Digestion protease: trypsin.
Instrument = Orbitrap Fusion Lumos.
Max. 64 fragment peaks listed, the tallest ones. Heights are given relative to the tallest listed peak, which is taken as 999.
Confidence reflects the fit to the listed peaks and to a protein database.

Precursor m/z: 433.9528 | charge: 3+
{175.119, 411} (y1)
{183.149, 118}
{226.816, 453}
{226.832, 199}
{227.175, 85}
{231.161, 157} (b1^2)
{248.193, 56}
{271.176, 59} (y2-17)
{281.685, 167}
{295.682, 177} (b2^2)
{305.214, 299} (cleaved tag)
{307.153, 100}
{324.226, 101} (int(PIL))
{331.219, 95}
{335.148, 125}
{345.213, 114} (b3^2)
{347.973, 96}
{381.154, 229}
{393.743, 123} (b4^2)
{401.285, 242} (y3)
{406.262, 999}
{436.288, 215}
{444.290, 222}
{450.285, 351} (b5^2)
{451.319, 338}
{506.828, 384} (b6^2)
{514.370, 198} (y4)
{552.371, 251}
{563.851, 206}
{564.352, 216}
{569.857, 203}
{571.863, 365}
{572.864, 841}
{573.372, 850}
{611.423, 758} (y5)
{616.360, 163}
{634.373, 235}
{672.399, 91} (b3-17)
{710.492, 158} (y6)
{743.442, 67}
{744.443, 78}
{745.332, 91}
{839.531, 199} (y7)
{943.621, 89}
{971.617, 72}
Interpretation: [TMTpro]-REVPILLR
Conf.: 99%
PTMs: a TMTpro tag on the N-terminus
Elemental formula: C53[13C]7H107N15[15N]2O14
Precursor error: +0.5 ppm
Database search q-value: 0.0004
Residues the ladder does not order: none